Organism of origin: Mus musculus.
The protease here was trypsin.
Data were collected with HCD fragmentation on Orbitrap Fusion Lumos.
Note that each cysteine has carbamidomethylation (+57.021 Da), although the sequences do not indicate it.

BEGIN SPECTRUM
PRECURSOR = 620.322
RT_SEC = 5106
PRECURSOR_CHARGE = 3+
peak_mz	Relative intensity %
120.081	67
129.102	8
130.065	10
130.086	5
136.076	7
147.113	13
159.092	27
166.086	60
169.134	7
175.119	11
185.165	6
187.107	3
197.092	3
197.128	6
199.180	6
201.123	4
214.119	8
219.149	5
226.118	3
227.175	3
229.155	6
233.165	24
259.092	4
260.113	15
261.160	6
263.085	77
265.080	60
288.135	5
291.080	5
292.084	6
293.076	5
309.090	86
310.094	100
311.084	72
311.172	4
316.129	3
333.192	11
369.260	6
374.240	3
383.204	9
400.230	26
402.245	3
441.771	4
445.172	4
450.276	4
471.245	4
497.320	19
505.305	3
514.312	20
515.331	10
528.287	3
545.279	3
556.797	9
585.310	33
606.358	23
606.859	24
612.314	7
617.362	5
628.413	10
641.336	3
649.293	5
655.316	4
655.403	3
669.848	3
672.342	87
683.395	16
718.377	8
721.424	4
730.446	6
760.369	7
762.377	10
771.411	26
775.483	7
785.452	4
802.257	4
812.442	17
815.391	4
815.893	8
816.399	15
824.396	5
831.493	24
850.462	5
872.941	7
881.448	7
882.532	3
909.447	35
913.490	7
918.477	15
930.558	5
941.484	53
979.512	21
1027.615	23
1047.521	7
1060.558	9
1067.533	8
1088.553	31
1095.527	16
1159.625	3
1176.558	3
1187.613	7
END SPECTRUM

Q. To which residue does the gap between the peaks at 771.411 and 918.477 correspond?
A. The gap equals 147.066 and corresponds to phenylalanine (F), which has a residue mass of 147.068.

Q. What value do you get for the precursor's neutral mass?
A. Applying (m/z − 1.00728) × 3 yields 1857.944 Da.

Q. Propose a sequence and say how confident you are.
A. RLVQWEEFVSGQPQR
Conf.: 0.99
Close rivals: n/a

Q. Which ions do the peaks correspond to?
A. imm(F) (120.081); imm(W) (159.092); y1 (175.119); b3 (369.260); y3-NH3 (383.204); y3 (400.230); int(WEE) (445.172); b7++ (471.245); b4 (497.320); y4 (528.287); y5 (585.310); y6-NH3 (655.316); a5 (655.403); y6 (672.342); b5 (683.395); y7 (771.411); b6 (812.442); a7 (913.490); y8 (918.477); b7 (941.484); y9 (1047.521); a8 (1060.558); b8 (1088.553); a9 (1159.625); y10 (1176.558); b9 (1187.613)
Looks chimeric with: ESRFELFWK (2+, m/z 621.32): y1 (147.113); y2 (333.192); b5 (649.293); b6 (762.377); b7 (909.447); b8 (1095.527)